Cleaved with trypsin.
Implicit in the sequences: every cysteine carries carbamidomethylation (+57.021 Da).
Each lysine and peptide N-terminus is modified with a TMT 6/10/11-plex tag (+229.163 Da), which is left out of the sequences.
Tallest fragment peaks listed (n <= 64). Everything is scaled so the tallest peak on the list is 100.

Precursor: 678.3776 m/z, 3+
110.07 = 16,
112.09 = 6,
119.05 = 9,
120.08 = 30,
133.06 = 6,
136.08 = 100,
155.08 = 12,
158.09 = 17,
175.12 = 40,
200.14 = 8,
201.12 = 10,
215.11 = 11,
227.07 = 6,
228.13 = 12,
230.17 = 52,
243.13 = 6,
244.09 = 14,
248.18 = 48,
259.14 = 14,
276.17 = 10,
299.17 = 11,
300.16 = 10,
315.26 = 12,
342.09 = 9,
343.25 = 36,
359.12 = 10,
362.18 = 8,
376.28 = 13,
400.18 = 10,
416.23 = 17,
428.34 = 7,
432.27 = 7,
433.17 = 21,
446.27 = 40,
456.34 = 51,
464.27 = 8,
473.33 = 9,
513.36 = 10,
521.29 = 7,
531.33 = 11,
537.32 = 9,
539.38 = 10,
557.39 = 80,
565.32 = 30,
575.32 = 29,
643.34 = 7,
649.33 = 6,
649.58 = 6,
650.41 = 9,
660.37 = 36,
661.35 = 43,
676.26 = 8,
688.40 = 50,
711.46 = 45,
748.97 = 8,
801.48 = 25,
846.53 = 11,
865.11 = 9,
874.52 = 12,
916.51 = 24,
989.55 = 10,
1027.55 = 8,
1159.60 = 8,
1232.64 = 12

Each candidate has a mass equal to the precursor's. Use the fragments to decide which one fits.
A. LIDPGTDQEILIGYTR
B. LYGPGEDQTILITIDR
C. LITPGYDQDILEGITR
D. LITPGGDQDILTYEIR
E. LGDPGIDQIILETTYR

C

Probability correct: 99%
What each peak is:
y_1 175.12
y_2 276.17
y_4 446.27
y_5 575.32
y_6 688.40
y_7 801.48
y_8 916.51
y_10 1159.60
b_1 343.25
b_2 456.34
b_3 557.39
b_5 711.46
b_6 874.52
b_7 989.55
b_9 1232.64
y_1-NH3 158.09
y_2-NH3 259.14
y_9-NH3 1027.55
b_3-H2O 539.38
a_1 315.26
a_2 428.34
a_6 846.53
int PG 155.08
int LE 243.13
int DQ 244.09
int LEG 300.16
int DQD 359.12
int PGYD 433.17
int PGYDQD 676.26
Imm-R-NH3 112.09
Imm-Y 136.08
cleaved tag 230.17